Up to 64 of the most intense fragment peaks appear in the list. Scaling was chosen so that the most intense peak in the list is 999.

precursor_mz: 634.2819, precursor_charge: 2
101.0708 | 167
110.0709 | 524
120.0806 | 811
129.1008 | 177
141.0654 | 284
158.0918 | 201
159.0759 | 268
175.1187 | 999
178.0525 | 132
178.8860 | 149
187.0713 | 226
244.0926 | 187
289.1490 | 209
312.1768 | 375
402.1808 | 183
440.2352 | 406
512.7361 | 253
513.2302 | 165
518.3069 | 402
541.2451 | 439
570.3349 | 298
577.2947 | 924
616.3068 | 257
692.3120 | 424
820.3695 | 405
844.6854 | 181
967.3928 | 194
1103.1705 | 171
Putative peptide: GEGGFQDHQHR
How sure: firm, 99%
Mods: none | Formula: C52H74N20O18 | Theoretical neutral mass: 1266.5490 Da | Mass error: +0.2 ppm | Explained intensity: 72% | Order taken from the database: G1-E2, G4-F5
What each peak is:
101.0708 | 167 = Q immonium
110.0709 | 524 = H immonium
120.0806 | 811 = F immonium
129.1008 | 177 = ?
141.0654 | 284 = ?
158.0918 | 201 = y1-NH3
159.0759 | 268 = a2
175.1187 | 999 = y1
178.0525 | 132 = ?
178.8860 | 149 = ?
187.0713 | 226 = b2
244.0926 | 187 = b3
289.1490 | 209 = ?
312.1768 | 375 = y2
402.1808 | 183 = y6-NH3++
440.2352 | 406 = y3
512.7361 | 253 = y8++
513.2302 | 165 = ?
518.3069 | 402 = ?
541.2451 | 439 = y9++
570.3349 | 298 = ?
577.2947 | 924 = y4
616.3068 | 257 = ?
692.3120 | 424 = y5
820.3695 | 405 = y6
844.6854 | 181 = ?
967.3928 | 194 = ?
1103.1705 | 171 = ?

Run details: In terms of species, the sample is from Mus musculus. The sample: strain: C57BL/6J; material: testis; time: 8 weeks of age; extract: calmodulin immunoprecipitation eluate. Digested with trypsin. Data were collected on Q Exactive HF. Processing: isotope clusters collapsed and converted to charge 1; other peaks left as measured.